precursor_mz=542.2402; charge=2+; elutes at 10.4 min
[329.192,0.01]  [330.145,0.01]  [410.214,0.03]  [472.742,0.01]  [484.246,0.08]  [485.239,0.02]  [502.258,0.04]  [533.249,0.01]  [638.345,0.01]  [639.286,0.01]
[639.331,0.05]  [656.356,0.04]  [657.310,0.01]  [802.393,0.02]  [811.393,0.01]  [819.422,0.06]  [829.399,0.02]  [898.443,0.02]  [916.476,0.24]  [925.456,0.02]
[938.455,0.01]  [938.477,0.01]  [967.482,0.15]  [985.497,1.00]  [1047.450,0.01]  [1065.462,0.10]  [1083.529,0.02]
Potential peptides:
#1 S(ph)PYGGGRPGR: 99%
Mods: phosphorylation on S1; Intensity explained: 24%; Bond coverage: 4 of 9; Protein match: Small ribosomal subunit protein uS4 (RPS9, P46781); Residues: 163-172; Organism: Homo sapiens; Residues the ladder does not order: G4-R7, P8-R10
Annotation: 916.476 -> y9, 819.422 -> y8, 639.331 -> y7-NH3, 656.356 -> y7, 410.214 -> y8++, 802.393 -> y8-NH3, 330.145 -> b3-H3PO4, 657.310 -> b7-H3PO4, 811.393 -> b9-H3PO4, 329.192 -> y3

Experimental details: Sample from Homo sapiens. Proteins were digested with trypsin.